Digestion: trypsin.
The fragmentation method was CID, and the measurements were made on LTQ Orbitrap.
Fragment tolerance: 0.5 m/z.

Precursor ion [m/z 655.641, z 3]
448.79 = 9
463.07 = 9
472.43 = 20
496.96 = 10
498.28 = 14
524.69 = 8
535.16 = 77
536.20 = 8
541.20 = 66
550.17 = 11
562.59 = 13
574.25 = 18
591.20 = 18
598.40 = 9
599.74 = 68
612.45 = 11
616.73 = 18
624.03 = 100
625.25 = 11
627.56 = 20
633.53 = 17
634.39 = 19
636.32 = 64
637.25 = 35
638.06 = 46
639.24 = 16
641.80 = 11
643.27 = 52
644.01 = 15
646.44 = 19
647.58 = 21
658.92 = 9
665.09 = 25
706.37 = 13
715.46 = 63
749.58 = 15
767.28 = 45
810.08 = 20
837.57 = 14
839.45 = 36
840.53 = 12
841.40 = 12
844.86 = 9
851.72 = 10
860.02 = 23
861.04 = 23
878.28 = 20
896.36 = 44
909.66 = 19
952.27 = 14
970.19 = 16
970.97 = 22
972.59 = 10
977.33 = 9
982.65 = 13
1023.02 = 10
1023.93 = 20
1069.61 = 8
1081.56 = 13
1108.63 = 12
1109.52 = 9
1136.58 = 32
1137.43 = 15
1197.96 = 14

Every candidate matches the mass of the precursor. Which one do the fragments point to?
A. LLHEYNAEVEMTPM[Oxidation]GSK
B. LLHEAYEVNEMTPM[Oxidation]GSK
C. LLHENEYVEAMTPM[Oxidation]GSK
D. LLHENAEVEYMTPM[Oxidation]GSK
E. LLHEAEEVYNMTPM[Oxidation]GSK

It's A: LLHEYNAEVEMTPM[Oxidation]GSK.

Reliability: confident
Peak identities:
y8(2+) 448.79
y9(2+) 498.28
y5 535.16
y5 iso1 536.20
y11(2+) 598.40
b10(2+) 599.74
y6 636.32
y6 iso1 637.25
y7 767.28
b7 841.40
y8 896.36
b9 1069.61